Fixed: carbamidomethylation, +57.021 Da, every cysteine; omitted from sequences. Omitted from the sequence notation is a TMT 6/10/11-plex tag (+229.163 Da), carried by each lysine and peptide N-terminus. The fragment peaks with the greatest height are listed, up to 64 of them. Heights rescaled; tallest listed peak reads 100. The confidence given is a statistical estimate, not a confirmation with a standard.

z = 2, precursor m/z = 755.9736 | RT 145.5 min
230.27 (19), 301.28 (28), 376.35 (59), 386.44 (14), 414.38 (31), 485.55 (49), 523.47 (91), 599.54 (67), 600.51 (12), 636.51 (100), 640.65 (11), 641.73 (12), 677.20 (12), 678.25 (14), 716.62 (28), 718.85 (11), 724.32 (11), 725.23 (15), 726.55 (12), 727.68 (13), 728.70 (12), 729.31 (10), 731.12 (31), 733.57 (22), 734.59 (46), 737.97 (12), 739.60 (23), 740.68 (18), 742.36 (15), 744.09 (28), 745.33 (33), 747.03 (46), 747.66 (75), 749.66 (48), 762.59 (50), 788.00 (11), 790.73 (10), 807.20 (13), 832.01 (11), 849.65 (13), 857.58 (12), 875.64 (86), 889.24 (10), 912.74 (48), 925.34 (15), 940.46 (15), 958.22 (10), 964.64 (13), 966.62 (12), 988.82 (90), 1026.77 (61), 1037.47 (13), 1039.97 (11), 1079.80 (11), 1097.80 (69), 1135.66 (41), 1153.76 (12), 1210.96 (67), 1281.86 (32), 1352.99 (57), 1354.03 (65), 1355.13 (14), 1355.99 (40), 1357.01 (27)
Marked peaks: y1 (376.35) | y2 (523.47) | y3 (636.51) | y4 (749.66) | y5 (912.74) | y6 (1026.77) | y7 (1097.80) | y8 (1210.96) | b1 (301.28) | b2 (414.38) | b3 (485.55) | b4 (599.54) | b5 (762.59) | b6 (875.64) | b7 (988.82) | y7-H2O (1079.80) | b6-H2O (857.58) | a2 (386.44) | p-H2O++ (747.03) | b4 isotope (600.51)
Proposed peptides:
1. ALANYILFK: 0.99
Elemental formula: C68[13C]8H121N13[15N]2O16 | Calculated mass: 1509.9325 Da | Share of listed intensity explained: 53% | Bonds covered: 8 of 8 | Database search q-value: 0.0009 | Measured neutral mass: 1509.933 Da | Peptide ends: one end was not made by the enzyme | Order not fixed by the main ion series: none

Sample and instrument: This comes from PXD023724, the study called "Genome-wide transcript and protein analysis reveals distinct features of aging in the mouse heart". Species sampled: Mus musculus. Conditions of this sample: strain: Diversity Outbred; material: heart; mixed in run: 10 mice of ages 6, 12 and 18 months, both sexes. For digestion, trypsin was used. Data were collected with CID fragmentation on Orbitrap Fusion. Fragment m/z values are accurate only to about 0.5.